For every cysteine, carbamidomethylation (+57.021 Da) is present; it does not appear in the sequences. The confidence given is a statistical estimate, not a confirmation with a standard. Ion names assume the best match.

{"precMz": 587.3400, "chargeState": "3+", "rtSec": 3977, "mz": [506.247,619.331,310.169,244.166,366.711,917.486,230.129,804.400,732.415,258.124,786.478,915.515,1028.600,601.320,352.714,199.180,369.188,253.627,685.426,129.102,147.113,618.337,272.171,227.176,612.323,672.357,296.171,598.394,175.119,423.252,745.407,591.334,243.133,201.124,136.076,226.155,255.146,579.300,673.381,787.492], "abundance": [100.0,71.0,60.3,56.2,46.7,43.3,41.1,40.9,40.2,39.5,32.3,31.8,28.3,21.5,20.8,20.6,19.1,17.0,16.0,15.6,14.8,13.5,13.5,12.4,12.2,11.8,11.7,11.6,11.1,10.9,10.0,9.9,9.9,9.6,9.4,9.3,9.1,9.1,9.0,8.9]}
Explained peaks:
m/z 147.113: y1
m/z 244.166: y2
m/z 598.394: y6
m/z 685.426: y7
m/z 786.478: y8
m/z 915.515: y9
m/z 1028.600: y10
m/z 369.188: b3
m/z 506.247: b4
m/z 253.627: b4++
m/z 619.331: b5
m/z 310.169: b5++
m/z 732.415: b6
m/z 366.711: b6++
m/z 423.252: b7++
m/z 129.102: y1-H2O
m/z 226.155: y2-H2O
m/z 601.320: b5-H2O
m/z 591.334: a5
m/z 199.180: int II-CO
m/z 227.176: int II
m/z 243.133: int IE
Interpretation: RPDHIIIETSGLALPK
Confidence: secure, 99%
Modified residues: none | Precursor mass error: -0.6 ppm | Share of listed intensity explained: 67% | Cleavages seen: 10 of 15 | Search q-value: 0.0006

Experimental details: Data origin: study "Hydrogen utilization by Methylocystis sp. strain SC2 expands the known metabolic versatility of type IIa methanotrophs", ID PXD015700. Sample source (organism): Methylocystis hydrogenophila. Sample conditions: strain: SC2; material: cells. Proteolytic enzyme: trypsin. Source instrument: Q Exactive.